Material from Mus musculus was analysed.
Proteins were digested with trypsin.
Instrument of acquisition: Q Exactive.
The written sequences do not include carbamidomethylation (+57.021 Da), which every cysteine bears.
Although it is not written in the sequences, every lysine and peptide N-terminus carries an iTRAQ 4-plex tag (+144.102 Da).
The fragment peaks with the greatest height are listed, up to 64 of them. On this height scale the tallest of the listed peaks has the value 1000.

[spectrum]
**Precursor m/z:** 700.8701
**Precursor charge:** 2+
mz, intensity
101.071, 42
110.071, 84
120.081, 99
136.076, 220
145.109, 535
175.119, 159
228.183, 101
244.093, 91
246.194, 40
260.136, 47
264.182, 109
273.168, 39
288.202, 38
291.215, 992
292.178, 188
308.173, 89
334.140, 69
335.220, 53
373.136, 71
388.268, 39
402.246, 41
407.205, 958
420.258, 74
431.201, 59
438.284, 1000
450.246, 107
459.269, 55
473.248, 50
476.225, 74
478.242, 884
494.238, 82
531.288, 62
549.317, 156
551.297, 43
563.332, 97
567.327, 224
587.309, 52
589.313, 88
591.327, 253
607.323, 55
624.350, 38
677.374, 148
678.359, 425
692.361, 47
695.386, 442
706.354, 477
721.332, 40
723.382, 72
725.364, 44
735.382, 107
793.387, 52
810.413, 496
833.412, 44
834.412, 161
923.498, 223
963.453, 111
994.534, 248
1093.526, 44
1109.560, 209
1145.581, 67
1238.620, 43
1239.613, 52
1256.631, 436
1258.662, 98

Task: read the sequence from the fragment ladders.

Precursor record: m/z 700.8701 | charge 2+ | neutral mass 1399.726 Da.

The y-ion series, read from the C-terminus, with a start of 19.018 (water plus a proton):
y1 291.215: +272.197 = K(+144.10)
y2 438.284: +147.069 = F
y3 567.327: +129.043 = E
y4 695.386: +128.059 = Q
y5 810.413: +115.027 = D
y6 923.498: +113.085 = L/I
y7 994.534: +71.036 = A
y8 1109.560: +115.026 = D
MH+ - last y ion: 291.17 = F with the terminal +144.10

Take a proton (1.007) as the start and read the b series from the N-terminus:
b1 292.178: +291.171 = F with the terminal +144.10
b2 407.205: +115.027 = D
b3 478.242: +71.037 = A
b4 591.327: +113.085 = L/I
b5 706.354: +115.027 = D
b6 834.412: +128.058 = Q
b7 963.453: +129.041 = E
From the last b ion up to MH+ less water: 419.27 = possibly F + K(+144.10)

The matching peptide is FDAIDQEFK; 1399.723 Da is its calculated mass. Caveat: nothing in these steps tells L from I.

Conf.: 99%
Annotation: 438.284 (y2); 291.215 (y1); 407.205 (b2); 478.242 (b3); 145.109 (tag ion); 810.413 (y5); 706.354 (b5); 695.386 (y4); 678.359 (y4-17); 591.327 (b4); 994.534 (y7); 567.327 (y3); 923.498 (y6); 1109.560 (y8); 292.178 (b1); 834.412 (b6); 549.317 (y3-18); 677.374 (y4-18); 963.453 (b7); 264.182 (a1); 450.246 (a3); 120.081 (Imm-F); 563.332 (a4); 244.093 (DQ internal); 373.136 (DQE internal); 793.387 (y5-17); 692.361 (p-17(2+)); 101.071 (Imm-Q)